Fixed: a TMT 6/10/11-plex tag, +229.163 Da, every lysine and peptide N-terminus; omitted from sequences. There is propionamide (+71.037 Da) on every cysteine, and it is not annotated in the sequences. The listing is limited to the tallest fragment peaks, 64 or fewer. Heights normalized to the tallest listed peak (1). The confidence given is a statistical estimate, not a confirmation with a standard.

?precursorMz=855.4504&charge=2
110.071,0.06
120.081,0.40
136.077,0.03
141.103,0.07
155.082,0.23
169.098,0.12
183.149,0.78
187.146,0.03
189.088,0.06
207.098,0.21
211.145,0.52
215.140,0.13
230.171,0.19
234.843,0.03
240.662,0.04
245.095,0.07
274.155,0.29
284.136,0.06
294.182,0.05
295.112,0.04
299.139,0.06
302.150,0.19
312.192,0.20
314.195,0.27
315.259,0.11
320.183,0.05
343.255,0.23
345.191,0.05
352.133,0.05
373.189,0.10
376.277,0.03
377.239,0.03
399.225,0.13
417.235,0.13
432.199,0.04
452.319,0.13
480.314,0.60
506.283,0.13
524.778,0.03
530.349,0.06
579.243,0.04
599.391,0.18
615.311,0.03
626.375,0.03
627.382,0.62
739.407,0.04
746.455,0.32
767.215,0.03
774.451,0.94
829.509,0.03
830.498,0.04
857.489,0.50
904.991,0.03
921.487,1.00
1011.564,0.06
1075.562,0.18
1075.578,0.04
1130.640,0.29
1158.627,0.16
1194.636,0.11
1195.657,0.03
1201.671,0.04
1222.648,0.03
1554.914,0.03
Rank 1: LHFFM(+15.99)PGFAPLTS, 99%
Elemental formula: C80[13C]4H121N16[15N]O19S
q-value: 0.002
Specificity: one end was not made by the enzyme
Stretches of unproven order: P6-G7, F8-A9, T12-S13
Fragment ions: H immonium at 110.07 | F immonium at 120.08 | internal-AP-CO at 141.10 | internal-PG at 155.08 | internal-AP at 169.10 | internal-PL-CO at 183.15 | internal-LT-CO at 187.15 | y2-H2O at 189.09 | y2 at 207.10 | internal-PL at 211.15 | internal-LT at 215.14 | intact tag at 230.17 | internal-M(+15.99)P at 245.10 | internal-PLT-H2O at 294.18 | internal-FM(+15.99) at 295.11 | internal-PGF at 302.15 | internal-PLT at 312.19 | a1 at 315.26 | y3 at 320.18 | b1 at 343.26 | internal-PGFA at 373.19 | y4-H2O at 399.23 | y4 at 417.24 | a2 at 452.32 | b2 at 480.31 | internal-HFFM(+15.99) at 579.24 | a3 at 599.39 | b3 at 627.38 | a4 at 746.46 | b4 at 774.45 | b5-CH4SO at 857.49 | b5 at 921.49 | b7-CH4SO at 1011.56 | b7 at 1075.56 | b8-CH4SO at 1158.63

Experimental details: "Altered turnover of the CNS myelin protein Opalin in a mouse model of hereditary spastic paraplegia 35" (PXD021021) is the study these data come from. Organism: Mus musculus. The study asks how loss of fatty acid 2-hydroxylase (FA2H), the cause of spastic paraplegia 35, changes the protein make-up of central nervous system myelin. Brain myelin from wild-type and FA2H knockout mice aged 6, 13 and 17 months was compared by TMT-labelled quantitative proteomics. Experimental condition: material: brain myelin; mixed conditions: wild type and FA2H knockout at 6, 13 and 17 months. The proteins underwent trypsin digestion. The data come from LTQ Orbitrap Velos. Multiply charged fragments may be listed at their singly charged m/z, since the data were charge-deconvoluted.